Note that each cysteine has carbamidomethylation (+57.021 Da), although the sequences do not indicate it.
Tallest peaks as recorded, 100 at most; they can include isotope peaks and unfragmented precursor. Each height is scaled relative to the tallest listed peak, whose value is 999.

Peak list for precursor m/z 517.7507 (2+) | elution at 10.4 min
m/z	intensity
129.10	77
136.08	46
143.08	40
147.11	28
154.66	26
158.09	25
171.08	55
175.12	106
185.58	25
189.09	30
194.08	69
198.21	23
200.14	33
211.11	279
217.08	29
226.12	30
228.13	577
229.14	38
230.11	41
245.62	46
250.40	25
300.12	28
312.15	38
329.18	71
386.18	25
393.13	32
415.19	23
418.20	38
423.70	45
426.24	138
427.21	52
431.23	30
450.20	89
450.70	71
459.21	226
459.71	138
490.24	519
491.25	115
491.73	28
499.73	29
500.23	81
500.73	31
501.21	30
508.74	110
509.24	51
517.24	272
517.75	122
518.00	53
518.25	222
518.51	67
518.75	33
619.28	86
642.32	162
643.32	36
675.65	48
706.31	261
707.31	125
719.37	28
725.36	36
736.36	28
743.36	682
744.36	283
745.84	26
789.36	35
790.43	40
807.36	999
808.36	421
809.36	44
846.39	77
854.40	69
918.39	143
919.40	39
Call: VQTSEPM(+15.99)AR 99%
Chemical formula: C41H71N13O16S | Calculated mass: 1033.4862 Da | Bond coverage: 5 of 8 | Protein's organism: Caenorhabditis elegans | Neutral mass: 1033.487 Da
Labelled peaks:
158.09 → y1-NH3
171.08 → TS-H2O internal
175.12 → y1
189.09 → TS internal
200.14 → a2
211.11 → b2-NH3
217.08 → SE internal
228.13 → b2
229.14 → b2 13C
230.11 → QT internal
245.62 → y4(2+)
312.15 → b3-NH3
329.18 → b3
426.24 → y4-CH4SO
459.21 → y8-H2O(2+)
459.71 → y8-H2O(2+) 13C
490.24 → y4
491.25 → y4 13C
508.74 → precursor-H2O(2+)
509.24 → precursor-H2O(2+) 13C
619.28 → y5
642.32 → y6-CH4SO
706.31 → y6
707.31 → y6 13C
743.36 → y7-CH4SO
744.36 → y7-CH4SO 13C
789.36 → y7-H2O
807.36 → y7
808.36 → y7 13C
809.36 → y7 13C2
918.39 → y8-NH3
919.40 → y8-NH3 13C

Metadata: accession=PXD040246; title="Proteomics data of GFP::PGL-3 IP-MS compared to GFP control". The sample under study is from Caenorhabditis elegans. Experimental condition: material: embryos; treatment: heat stress (26 °C); extract: GFP-Trap immunoprecipitation. Proteins were cut into peptides with trypsin. Acquired on Orbitrap Exploris 480 with HCD.